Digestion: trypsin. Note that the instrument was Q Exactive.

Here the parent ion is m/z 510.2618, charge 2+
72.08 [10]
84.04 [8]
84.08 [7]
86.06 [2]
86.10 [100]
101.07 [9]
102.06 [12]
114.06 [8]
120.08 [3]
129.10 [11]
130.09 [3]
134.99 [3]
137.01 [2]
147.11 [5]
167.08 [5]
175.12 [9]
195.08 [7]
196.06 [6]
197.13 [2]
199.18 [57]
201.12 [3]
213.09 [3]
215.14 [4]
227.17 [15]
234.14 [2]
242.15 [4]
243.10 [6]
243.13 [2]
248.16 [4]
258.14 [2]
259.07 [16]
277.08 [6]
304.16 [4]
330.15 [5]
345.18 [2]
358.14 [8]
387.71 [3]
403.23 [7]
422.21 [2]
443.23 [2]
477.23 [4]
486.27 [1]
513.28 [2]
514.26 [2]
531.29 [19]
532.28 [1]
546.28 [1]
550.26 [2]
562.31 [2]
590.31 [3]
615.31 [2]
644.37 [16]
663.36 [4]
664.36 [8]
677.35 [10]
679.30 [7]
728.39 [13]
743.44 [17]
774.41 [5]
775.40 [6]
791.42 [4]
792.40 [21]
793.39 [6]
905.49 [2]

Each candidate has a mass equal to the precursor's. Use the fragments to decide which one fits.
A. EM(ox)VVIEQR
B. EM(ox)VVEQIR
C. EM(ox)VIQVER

Answer: C
The counts of b and y ions that match are 4 for A, 4 for B and 7 for C.

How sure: confident, 99%
Ions assigned: 72.08 -> Imm-V, 84.04 -> Imm-E-H2O, 86.10 -> Imm-L/I, 101.07 -> Imm-Q, 102.06 -> a1, 175.12 -> y1, 213.09 -> b2-CH4SO, 242.15 -> int(IQ), 259.07 -> b2-H2O, 277.08 -> b2, 304.16 -> y2, 358.14 -> b3-H2O, 403.23 -> y3, 513.28 -> y4-H2O, 514.26 -> y4-NH3, 531.29 -> y4, 644.37 -> y5, 743.44 -> y6